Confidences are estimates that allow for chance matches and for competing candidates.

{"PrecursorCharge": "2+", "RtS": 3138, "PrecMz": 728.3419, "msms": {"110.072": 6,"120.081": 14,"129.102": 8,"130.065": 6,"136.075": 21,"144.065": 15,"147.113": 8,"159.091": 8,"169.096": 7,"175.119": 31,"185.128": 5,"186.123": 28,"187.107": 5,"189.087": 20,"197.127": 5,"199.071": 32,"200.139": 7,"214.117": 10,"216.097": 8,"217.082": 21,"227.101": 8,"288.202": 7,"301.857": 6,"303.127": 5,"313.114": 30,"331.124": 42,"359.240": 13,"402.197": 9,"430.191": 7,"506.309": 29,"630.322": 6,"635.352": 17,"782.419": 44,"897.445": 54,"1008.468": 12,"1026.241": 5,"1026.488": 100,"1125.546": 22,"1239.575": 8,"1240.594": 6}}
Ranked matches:
#1 DTNVEDFEFAIR | 99%
Modified residues: none | Formula: C64H94N16O23 | Calculated monoisotopic mass: 1454.6678 Da | Intensity explained: 81% | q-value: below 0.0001 | Neutral mass: 1454.669 Da
Annotation:
1026.488: y8
897.445: y7
782.419: y6
331.124: b3
199.071: b2-H2O
175.119: y1
313.114: b3-H2O
506.309: y4
186.123: internal NV-CO
1125.546: y9
217.082: b2
189.087: a2
635.352: y5
120.081: immonium F
359.240: y3
1008.468: y8-H2O
214.117: internal NV
402.197: a4
216.097: internal TN
288.202: y2
430.191: b4
185.128: internal AI
303.127: a3

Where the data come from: Proteolysis: trypsin. Run on Q Exactive, fragmented with HCD.